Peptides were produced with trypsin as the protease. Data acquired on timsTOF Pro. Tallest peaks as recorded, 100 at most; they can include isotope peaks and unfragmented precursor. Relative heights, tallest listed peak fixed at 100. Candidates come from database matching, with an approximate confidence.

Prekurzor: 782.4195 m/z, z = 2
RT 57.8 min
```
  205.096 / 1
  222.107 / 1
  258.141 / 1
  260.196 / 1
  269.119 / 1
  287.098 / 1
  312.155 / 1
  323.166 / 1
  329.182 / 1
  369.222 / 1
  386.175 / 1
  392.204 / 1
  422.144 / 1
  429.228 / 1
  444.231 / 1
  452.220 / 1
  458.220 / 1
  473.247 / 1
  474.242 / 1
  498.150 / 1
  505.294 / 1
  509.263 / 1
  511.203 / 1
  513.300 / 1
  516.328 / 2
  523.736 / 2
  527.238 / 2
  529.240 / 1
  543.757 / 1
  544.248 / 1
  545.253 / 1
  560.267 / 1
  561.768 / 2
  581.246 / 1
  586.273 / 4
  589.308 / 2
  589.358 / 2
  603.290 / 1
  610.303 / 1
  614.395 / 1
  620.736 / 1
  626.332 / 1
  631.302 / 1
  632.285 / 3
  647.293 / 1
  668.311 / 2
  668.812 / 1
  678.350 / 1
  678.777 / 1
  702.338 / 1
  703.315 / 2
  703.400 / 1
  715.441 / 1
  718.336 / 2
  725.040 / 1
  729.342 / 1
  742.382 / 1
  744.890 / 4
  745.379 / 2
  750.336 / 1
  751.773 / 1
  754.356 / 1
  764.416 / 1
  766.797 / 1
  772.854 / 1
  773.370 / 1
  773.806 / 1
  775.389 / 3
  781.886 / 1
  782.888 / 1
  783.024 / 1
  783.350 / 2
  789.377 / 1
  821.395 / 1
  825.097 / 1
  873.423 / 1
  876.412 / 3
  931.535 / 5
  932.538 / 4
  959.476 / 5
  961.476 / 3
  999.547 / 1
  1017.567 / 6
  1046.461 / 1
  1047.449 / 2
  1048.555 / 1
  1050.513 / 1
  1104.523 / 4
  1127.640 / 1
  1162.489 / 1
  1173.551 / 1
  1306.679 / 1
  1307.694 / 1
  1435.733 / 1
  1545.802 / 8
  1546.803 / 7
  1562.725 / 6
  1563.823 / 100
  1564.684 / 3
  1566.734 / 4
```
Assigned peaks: 258.141: b2, 260.196: y2, 312.155: b3-NH3, 329.182: b3, 458.220: b4, 527.238: b5-H2O, 543.757: b10-H2O++, 544.248: b10-NH3++, 545.253: b5, 589.358: y5, 632.285: b6, 729.342: b7, 876.412: b8, 1104.523: b10, 1173.551: b11-H2O, 1306.679: y12, 1435.733: y13, 1563.823: precursor
Likeliest peptide: KEAESSPFVESLLK [0.90]
Mods: none | Formula: C70H114N16O24 | Backbone bonds with an ion: 11 of 13 | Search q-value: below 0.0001 | Observed mass: 1562.824 Da | Order taken from the database: S11-L12, L13-K14